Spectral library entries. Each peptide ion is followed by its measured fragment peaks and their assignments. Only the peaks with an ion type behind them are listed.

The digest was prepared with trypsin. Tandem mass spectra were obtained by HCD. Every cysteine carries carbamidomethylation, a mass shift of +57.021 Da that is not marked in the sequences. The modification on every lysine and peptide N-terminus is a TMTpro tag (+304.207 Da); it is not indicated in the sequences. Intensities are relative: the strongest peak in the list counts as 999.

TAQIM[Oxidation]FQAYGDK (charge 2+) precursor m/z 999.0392
305.215 = 516 (intact tag)
378.267 = 111 (a1)
406.263 = 423 (b1)
451.320 = 999 (y1)
477.301 = 296 (b2)
566.347 = 145 (y2)
577.362 = 121 (a3)
605.357 = 747 (b3)
623.369 = 401 (y3)
690.448 = 334 (a4)
718.442 = 535 (b4)
786.433 = 403 (y4)
801.478 = 266 (b5-CH4SO)
857.468 = 413 (y5)
865.477 = 175 (b5)
948.548 = 101 (b6-CH4SO)
967.038 = 778 (precursor-CH4SO++)
968.499 = 110 (y6-NH3)
985.534 = 160 (y6)
1012.548 = 119 (b6)
1076.608 = 216 (b7-CH4SO)
1132.593 = 192 (y7)
1147.649 = 176 (b8-CH4SO)
1215.635 = 290 (y8-CH4SO)
1310.699 = 98 (b9-CH4SO)
Confidence: confident, 99%

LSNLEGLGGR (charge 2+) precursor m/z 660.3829
102.056 = 158 (Imm-E)
112.087 = 160 (Imm-R-NH3)
158.093 = 277 (y1-NH3)
175.119 = 625 (y1)
272.136 = 235 (y3-NH3)
289.162 = 119 (y3)
305.215 = 357 (intact tag)
390.304 = 172 (a1)
418.299 = 371 (b1)
442.242 = 115 (y5-NH3)
459.268 = 999 (y5)
505.331 = 127 (b2)
619.374 = 402 (b3)
651.378 = 114 (precursor-H2O++)
701.397 = 138 (y7)
732.457 = 266 (b4)
798.414 = 118 (y8-NH3)
815.438 = 138 (y8)
861.500 = 246 (b5)
902.469 = 423 (y9)
918.522 = 326 (b6)
Confidence: confident, 99%

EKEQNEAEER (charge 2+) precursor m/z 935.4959
175.119 = 999 (y1)
304.162 = 947 (y2)
305.215 = 213 (intact tag)
434.257 = 260 (b1)
504.242 = 714 (y4)
633.285 = 176 (y5)
683.877 = 184 (b6++)
718.870 = 246 (y9++)
730.301 = 121 (y6-NH3)
747.328 = 168 (y6)
783.916 = 155 (b8++)
848.437 = 164 (b9++)
866.559 = 135 (b2)
875.386 = 515 (y7)
926.488 = 234 (precursor-H2O++)
926.982 = 812 (precursor-NH3++)
995.605 = 195 (b3)
1004.429 = 151 (y8)
1366.747 = 216 (b6)
1436.731 = 311 (y9)
1566.827 = 259 (b8)
Confidence: confident, 99%

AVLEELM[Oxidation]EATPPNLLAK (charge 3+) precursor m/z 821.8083
102.056 = 120 (Imm-E)
212.103 = 100 (internal PN)
259.093 = 100 (internal EE)
277.085 = 179 (internal M[Oxidation]E)
305.215 = 113 (intact tag)
309.156 = 125 (internal PPN)
325.187 = 133 (internal PNL)
376.252 = 168 (b1)
390.170 = 82 (internal ELM[Oxidation])
422.241 = 167 (internal PPNL)
451.321 = 473 (y1)
475.321 = 245 (b2)
522.358 = 530 (y2)
528.841 = 999 (y7++)
535.325 = 99 (internal PPNLL)
588.405 = 283 (b3)
635.442 = 318 (y3)
717.448 = 344 (b4)
748.527 = 102 (y4)
846.490 = 763 (b5)
862.570 = 101 (y5)
1042.611 = 68 (b7-CH4SO)
1056.675 = 511 (y7)
1106.612 = 104 (b7)
1171.652 = 79 (b8-CH4SO)
1235.653 = 107 (b8)
1306.688 = 79 (b9)
Confidence: confident, 99%

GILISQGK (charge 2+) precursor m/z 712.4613
305.215 = 304 (intact tag)
362.236 = 463 (b1)
447.325 = 266 (a2)
451.320 = 335 (y1)
475.320 = 749 (b2)
508.342 = 492 (y2)
560.410 = 105 (a3)
588.404 = 999 (b3)
619.373 = 81 (y3-NH3)
636.400 = 238 (y3)
673.494 = 115 (a4)
701.489 = 689 (b4)
723.432 = 868 (y4)
770.510 = 70 (b5-H2O)
788.521 = 218 (b5)
836.516 = 325 (y5)
898.568 = 98 (b6-H2O)
916.580 = 144 (b6)
949.601 = 258 (y6)
973.601 = 112 (b7)
1062.686 = 54 (y7)
Confidence: confident, 99%